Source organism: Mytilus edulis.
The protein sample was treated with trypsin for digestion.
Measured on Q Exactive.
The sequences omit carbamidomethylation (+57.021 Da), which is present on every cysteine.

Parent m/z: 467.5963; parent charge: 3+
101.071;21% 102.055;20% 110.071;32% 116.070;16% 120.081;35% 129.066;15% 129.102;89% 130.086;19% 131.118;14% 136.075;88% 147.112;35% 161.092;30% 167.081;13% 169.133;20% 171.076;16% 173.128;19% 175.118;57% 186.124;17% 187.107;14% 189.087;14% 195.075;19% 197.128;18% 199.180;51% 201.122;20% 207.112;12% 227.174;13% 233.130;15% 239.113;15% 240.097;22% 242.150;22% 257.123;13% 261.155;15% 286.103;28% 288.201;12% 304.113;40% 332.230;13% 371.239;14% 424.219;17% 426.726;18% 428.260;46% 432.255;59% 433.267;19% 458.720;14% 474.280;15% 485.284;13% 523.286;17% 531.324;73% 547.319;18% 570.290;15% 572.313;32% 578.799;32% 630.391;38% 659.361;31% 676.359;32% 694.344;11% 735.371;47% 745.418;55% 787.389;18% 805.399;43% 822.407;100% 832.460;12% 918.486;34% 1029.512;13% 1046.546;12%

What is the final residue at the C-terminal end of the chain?
Lysine [K].

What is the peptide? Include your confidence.
ILQQLEENTGKK
Chance of being right: 0.99

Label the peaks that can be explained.
129.102 y1-18
199.180 a2
805.399 y7
147.112 y1
918.486 y8
578.799 y10-18^2
676.359 y6
101.071 immonium Q
102.055 immonium E
130.086 y1-17
787.389 y7-18
547.319 y5
227.174 b2
332.230 y3
1029.512 y9-17
1046.546 y9
Probable second peptide in the scan: TSDVVGSIR/2 at m/z 467.25, with y1 175.118, b2 189.087, y2 288.201, b3 304.113, y4 432.255, y5 531.324, y6 630.391, y7 745.418